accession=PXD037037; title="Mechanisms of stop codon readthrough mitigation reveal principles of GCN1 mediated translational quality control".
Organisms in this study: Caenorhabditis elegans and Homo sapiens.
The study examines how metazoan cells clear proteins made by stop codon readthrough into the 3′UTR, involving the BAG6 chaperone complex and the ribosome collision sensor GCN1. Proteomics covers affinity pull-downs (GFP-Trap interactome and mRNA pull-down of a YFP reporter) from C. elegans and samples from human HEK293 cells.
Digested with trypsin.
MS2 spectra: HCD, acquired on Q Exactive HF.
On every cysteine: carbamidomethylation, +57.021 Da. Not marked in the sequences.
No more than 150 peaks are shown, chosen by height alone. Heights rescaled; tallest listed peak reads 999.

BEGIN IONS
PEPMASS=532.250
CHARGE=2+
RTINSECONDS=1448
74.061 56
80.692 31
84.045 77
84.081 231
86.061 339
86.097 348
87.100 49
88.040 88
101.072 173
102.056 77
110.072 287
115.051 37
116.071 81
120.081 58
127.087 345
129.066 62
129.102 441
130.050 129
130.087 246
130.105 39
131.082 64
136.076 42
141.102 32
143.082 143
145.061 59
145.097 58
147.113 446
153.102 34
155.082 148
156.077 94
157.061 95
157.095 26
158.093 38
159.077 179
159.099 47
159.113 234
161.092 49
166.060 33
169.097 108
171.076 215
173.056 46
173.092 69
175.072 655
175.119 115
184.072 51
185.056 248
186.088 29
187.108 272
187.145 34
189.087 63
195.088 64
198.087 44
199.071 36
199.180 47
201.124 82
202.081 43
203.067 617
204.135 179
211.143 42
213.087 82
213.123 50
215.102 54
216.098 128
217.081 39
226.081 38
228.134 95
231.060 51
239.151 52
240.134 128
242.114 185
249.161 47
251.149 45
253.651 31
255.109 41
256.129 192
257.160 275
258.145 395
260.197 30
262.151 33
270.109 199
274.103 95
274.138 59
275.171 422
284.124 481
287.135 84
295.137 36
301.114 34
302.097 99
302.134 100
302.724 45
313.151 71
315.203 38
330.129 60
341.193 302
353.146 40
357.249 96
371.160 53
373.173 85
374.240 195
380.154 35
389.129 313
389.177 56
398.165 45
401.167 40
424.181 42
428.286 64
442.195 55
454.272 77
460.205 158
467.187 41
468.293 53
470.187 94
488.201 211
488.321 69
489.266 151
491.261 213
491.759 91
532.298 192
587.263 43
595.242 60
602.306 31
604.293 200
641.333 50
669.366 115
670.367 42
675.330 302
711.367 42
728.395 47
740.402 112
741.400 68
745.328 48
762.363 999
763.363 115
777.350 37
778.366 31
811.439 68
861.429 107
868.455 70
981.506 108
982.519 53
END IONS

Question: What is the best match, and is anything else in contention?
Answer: DSVSADDVQK (firm)

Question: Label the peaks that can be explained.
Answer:
  147.113 y1
  275.171 y2
  374.240 y3
  489.266 y4
  604.293 y5
  675.330 y6
  762.363 y7
  861.429 y8
  203.067 b2
  302.134 b3
  460.205 b5
  129.102 y1-H2O
  130.087 y1-NH3
  257.160 y2-H2O
  258.145 y2-NH3
  587.263 y5-NH3
  373.173 y7-NH3 2+
  185.056 b2-H2O
  284.124 b3-H2O
  371.160 b4-H2O
  442.195 b5-H2O
  88.040 a1
  175.072 a2
  274.138 a3
  274.103 int(SAD)
  302.097 int(ADD)
  330.129 int(DDV)
  389.129 int(SADD)
  401.167 int(ADDV)
  84.045 Q-NH3 immonium
  84.081 K-NH3 immonium
  101.072 Q immonium
  130.105 y1-H2O isotope
  763.363 y7 isotope